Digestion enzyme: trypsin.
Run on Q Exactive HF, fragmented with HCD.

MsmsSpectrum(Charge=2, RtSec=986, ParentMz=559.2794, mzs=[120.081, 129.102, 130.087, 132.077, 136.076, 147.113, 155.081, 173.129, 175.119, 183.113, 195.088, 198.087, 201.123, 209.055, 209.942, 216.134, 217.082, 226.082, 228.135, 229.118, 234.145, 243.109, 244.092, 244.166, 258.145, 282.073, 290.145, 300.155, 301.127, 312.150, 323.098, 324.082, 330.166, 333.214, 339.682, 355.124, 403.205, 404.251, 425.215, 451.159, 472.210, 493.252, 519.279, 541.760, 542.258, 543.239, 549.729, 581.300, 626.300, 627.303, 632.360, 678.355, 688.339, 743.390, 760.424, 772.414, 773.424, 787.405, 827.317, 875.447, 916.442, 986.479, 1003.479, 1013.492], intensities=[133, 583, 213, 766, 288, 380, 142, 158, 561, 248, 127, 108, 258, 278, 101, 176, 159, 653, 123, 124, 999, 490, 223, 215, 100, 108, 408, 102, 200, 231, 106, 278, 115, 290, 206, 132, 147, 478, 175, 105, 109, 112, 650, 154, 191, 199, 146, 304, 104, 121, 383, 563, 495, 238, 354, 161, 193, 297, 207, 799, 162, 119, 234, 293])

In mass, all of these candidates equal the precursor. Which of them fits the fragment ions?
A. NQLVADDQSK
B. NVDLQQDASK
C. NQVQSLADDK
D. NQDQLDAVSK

Answer: D

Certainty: very strong
What each peak is:
y1: 147.11
y2: 234.15
y3: 333.21
y4: 404.25
y5: 519.28
y6: 632.36
y7: 760.42
y8: 875.45
b2: 243.11
y1-H2O: 129.10
y1-NH3: 130.09
y2-H2O: 216.13
y7-NH3: 743.39
y9-NH3: 986.48
y9-H2O 2+: 493.25
b2-NH3: 226.08
internal AVS: 258.15
internal LDA: 300.16